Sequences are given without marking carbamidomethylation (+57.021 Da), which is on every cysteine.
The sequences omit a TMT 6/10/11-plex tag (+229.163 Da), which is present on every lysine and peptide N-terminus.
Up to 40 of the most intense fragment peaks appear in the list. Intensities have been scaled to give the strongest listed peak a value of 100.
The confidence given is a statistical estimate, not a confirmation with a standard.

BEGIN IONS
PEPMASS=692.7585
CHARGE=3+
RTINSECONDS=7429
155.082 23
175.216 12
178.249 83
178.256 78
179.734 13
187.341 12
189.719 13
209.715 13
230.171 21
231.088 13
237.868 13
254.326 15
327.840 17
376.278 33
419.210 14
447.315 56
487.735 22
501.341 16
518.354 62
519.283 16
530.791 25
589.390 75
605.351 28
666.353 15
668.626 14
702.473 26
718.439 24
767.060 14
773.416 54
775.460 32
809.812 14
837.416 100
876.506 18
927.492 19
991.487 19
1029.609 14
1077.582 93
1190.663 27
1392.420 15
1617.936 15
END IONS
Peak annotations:
376.278: y1
447.315: y2
518.354: y3
589.390: y4
702.473: y5
605.351: b3
718.439: b4
775.460: b5
876.506: b6
1077.582: b9
1190.663: b10
230.171: cleaved tag
Best match: IFDLGTGSGILAIAAAK
Chance of being right: 99%
Modifications: only the fixed ones
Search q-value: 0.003
Organism: Desulfitobacterium hafniense
Measured neutral mass: 2075.254 Da

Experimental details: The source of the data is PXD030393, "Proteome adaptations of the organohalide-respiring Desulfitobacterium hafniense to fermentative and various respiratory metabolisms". Sample species: Desulfitobacterium hafniense DCB-2. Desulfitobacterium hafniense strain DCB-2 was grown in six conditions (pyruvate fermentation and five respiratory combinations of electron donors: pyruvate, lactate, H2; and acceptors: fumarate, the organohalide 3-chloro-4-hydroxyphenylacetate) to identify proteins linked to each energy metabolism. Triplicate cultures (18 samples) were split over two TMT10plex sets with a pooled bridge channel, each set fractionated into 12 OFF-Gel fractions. Sample details: strain: DCB-2; material: cells; extract: OFF-Gel peptide fraction; fraction: 03. Digested with trypsin. Mass spectrometer: Orbitrap Fusion Lumos. Fragmentation method: HCD.